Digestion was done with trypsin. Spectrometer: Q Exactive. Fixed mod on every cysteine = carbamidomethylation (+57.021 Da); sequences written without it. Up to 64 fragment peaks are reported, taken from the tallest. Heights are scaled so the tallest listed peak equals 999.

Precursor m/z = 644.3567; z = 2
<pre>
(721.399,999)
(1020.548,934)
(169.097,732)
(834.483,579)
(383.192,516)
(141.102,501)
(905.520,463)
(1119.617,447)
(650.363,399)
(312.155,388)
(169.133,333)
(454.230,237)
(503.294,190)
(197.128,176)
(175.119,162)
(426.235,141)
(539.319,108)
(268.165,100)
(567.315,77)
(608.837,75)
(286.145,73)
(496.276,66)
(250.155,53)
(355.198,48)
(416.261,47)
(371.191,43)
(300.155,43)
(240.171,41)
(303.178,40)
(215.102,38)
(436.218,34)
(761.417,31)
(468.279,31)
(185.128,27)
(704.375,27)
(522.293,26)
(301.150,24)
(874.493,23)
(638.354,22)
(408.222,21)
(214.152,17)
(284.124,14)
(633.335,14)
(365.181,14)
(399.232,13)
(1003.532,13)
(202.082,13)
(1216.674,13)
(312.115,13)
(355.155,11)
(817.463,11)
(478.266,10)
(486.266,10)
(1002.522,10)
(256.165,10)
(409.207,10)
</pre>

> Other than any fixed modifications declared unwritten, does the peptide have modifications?
None to report.

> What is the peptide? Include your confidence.
- APVDAIAFSLQR [99%]

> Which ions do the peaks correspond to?
a2 141.102, b2 169.097, int PV-CO 169.133, y1 175.119, int AI 185.128, int PV 197.128, int VD 215.102, a3 240.171, b3-H2O 250.155, int AIA 256.165, b3 268.165, int DAI 300.155, y2 303.178, int PVD 312.155, a4 355.198, b4-H2O 365.181, int DAIA 371.191, b4 383.192, y3-NH3 399.232, y3 416.261, a5 426.235, b5-H2O 436.218, b5 454.230, y4-NH3 486.266, int PVDAI 496.276, y4 503.294, a6 539.319, b6 567.315, y11++ 608.837, y5-NH3 633.335, b7 638.354, y5 650.363, y6-NH3 704.375, y6 721.399, y7-NH3 817.463, y7 834.483, y8 905.520, y9 1020.548, y10 1119.617, y11 1216.674